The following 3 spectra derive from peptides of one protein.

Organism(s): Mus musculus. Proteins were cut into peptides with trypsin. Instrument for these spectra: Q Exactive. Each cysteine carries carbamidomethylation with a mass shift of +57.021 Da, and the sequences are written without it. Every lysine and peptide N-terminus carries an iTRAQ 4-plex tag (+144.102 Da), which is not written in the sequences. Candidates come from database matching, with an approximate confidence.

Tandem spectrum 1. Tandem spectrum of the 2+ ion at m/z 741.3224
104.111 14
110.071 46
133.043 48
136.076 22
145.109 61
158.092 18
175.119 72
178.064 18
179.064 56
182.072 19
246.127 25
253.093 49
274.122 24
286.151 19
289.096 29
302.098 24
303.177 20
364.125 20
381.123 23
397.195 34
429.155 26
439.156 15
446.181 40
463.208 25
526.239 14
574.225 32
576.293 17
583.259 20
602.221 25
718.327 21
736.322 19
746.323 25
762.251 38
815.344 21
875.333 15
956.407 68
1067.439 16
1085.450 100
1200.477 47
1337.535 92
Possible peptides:
1. HDEGYCICQR, 0.99
Matched peaks: 110.071 imm H, 133.043 imm C(cam), 136.076 imm Y, 145.109 cleaved tag, 158.092 y1-NH3+, 175.119 y1+, 246.127 int CI-CO, 274.122 int CI, 286.151 y2-NH3+, 289.096 int CQ, 302.098 int DEG, 303.177 y2+, 381.123 int GYC, 397.195 b2+, 446.181 y3-NH3+, 463.208 y3+, 526.239 b3+, 576.293 y4+, 583.259 b4+, 718.327 a5+, 736.322 y5+, 746.323 b5+, 956.407 y7+, 1067.439 y8-H2O+, 1085.450 y8+, 1200.477 y9+

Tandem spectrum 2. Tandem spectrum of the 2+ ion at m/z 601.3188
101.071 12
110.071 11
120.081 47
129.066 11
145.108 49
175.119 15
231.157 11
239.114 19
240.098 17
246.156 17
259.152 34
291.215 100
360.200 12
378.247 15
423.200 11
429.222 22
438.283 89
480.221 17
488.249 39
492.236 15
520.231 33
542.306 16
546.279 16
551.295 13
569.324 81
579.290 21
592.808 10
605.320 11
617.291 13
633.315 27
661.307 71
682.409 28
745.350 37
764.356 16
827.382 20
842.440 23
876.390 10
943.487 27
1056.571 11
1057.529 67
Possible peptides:
1. NTCIMFK, 0.99
Matched peaks: 120.081 imm F, 145.108 cleaved tag, 231.157 a1+, 259.152 b1+, 291.215 y1+, 360.200 b2+, 438.283 y2+, 492.236 a3+, 520.231 b3+, 569.324 y3+, 592.808 precursor-NH3++, 605.320 a4+, 633.315 b4+, 682.409 y4+, 764.356 b5+, 842.440 y5+, 943.487 y6+

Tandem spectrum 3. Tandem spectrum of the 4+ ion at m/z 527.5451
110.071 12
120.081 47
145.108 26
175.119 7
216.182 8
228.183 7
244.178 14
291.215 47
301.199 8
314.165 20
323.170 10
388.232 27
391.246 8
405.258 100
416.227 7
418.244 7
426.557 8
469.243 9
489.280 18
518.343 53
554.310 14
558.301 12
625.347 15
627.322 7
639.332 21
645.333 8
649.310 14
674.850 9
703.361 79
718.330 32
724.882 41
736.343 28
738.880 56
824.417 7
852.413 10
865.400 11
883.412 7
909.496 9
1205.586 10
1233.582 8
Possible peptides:
1. VFYAHFRPDAGAIINK, 0.99
Matched peaks: 110.071 imm H, 120.081 imm F, 145.108 cleaved tag, 216.182 a1+, 244.178 b1+, 291.215 y1+, 388.232 y2-NH3+, 391.246 b2+, 405.258 y2+, 426.557 b9+++, 469.243 b11+++, 518.343 y3+, 554.310 b3+, 625.347 b4+, 639.332 b9++, 674.850 b10++, 703.361 b11++, 738.880 b12++

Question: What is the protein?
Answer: Adam6 protein (Adam6a, Q32NZ3).

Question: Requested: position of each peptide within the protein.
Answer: VFYAHFRPDAGAIINK (293-308), HDEGYCICQR (358-367), NTCIMFK (369-375).

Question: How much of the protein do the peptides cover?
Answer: Residue count: 33 covered of 759 total (4%).